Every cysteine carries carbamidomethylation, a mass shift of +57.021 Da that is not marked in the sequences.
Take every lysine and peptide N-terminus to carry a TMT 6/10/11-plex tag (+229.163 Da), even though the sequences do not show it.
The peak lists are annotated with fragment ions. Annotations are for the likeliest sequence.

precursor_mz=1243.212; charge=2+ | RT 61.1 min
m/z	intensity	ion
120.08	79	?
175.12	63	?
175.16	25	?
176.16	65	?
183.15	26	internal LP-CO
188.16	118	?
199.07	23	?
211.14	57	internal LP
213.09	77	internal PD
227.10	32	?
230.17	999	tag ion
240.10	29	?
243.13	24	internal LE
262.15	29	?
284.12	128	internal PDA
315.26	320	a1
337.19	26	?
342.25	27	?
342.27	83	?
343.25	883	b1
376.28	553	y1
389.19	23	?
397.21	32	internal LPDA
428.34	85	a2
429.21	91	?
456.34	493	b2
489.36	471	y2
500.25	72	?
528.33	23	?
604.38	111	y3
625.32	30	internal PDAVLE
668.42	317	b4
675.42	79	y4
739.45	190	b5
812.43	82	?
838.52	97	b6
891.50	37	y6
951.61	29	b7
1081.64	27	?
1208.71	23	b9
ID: LLPDAVLEQLTTASEADIK
Certainty: confident
Elemental formula: C105[13C]8H191N23[15N]2O36
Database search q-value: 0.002
Observed mass: 2484.409 Da
Order not fixed by the main ion series: P3-D4, E8-Q9, L10-A13, S14-E15

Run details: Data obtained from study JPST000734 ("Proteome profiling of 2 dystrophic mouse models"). The specimen is from Mus musculus. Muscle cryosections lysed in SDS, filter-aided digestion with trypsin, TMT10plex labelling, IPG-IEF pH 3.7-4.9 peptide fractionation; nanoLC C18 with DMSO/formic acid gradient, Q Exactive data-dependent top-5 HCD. enzyme=trypsin. Instrument used: Q Exactive. Fragmentation used: HCD.